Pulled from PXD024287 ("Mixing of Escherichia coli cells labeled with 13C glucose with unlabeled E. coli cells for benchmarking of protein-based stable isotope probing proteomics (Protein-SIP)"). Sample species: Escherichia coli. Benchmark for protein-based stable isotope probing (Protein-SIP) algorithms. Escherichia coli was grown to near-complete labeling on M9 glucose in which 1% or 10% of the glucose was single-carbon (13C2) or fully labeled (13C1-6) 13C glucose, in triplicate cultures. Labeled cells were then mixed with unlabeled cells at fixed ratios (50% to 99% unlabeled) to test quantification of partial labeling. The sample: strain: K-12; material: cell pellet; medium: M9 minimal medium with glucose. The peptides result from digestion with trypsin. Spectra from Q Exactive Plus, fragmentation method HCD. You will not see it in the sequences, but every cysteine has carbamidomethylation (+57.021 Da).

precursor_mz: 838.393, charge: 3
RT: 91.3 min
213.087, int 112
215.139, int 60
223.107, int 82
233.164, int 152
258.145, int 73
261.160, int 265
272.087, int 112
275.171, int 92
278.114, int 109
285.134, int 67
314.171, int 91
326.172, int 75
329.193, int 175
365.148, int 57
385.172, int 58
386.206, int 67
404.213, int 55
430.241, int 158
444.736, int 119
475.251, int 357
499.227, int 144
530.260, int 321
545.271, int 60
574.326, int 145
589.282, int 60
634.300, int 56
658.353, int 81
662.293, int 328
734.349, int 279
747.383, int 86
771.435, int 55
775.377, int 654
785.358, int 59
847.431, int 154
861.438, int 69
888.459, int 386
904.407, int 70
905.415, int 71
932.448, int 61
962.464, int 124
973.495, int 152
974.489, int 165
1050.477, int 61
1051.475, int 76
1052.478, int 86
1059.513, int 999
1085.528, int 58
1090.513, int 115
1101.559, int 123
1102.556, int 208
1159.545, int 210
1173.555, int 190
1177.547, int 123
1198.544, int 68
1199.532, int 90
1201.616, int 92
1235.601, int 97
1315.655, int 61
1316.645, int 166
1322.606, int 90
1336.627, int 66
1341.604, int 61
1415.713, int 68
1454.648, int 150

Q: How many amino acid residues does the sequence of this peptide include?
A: 21 residues.

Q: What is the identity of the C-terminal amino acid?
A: Residue: lysine (K).

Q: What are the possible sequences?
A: HFDVYILSDSYNPDICVAEQK
Certainty: 0.99

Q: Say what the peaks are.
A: 213.087 (PD internal) | 258.145 (y2-NH3) | 275.171 (y2) | 278.114 (YN internal) | 285.134 (b2) | 326.172 (PDI internal) | 365.148 (SYN internal) | 386.206 (y3-H2O) | 404.213 (y3) | 444.736 (b7++) | 475.251 (y4) | 499.227 (b4) | 530.260 (y9++) | 574.326 (y5) | 589.282 (b10++) | 634.300 (a5) | 662.293 (b5) | 734.349 (y6) | 747.383 (a6) | 775.377 (b6) | 847.431 (y7) | 888.459 (b7) | 962.464 (y8) | 1059.513 (y9) | 1090.513 (b9) | 1159.545 (b10-H2O) | 1173.555 (y10) | 1177.547 (b10) | 1322.606 (b11-H2O) | 1336.627 (y11) | 1454.648 (b12)

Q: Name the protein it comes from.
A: Glucans biosynthesis glucosyltransferase H (mdoH, P62518), residues 277 to 297.

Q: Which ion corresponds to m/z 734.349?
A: You are looking at y6 at m/z 734.349, which corresponds to the last 6 residues (CVAEQK), charge 1+.

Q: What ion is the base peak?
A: The peak at m/z 1059.513 belongs to y9, i.e. the last 9 residues (PDICVAEQK), charge 1+.